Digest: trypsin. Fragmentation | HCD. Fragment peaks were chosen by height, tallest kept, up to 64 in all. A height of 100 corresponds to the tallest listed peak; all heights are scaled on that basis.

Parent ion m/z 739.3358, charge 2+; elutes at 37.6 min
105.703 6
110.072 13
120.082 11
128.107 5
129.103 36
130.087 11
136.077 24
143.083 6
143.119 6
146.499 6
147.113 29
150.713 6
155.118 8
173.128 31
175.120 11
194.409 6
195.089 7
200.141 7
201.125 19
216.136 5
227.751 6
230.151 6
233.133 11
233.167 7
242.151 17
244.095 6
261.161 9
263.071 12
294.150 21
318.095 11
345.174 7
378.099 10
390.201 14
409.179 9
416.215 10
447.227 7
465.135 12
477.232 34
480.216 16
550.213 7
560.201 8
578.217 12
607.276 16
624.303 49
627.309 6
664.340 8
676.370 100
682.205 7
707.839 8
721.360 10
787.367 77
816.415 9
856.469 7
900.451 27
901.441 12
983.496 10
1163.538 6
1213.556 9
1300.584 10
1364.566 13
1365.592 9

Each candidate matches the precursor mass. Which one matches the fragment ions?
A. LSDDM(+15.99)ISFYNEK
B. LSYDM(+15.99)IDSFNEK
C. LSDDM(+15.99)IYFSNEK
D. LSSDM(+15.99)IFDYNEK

Best fit: C
The number of matched b and y ions is 7 for A, 5 for B, 9 for C and 5 for D.

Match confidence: 0.99
Peak assignments:
y1: 147.113
y3: 390.201
y4: 477.232
y5: 624.303
y6: 787.367
y7: 900.451
y11: 1364.566
b2: 201.125
b5: 578.217
y1-H2O: 129.103
y1-NH3: 130.087
y5-NH3: 607.276
y8-CH4SO: 983.496
y11-CH4SO: 1300.584
b5-H2O: 560.201
a2: 173.128
int(NE): 244.095
int(DM(+15.99)): 263.071
int(SDD): 318.095
int(DDM(+15.99)): 378.099
Imm-F: 120.082
Imm-Y: 136.077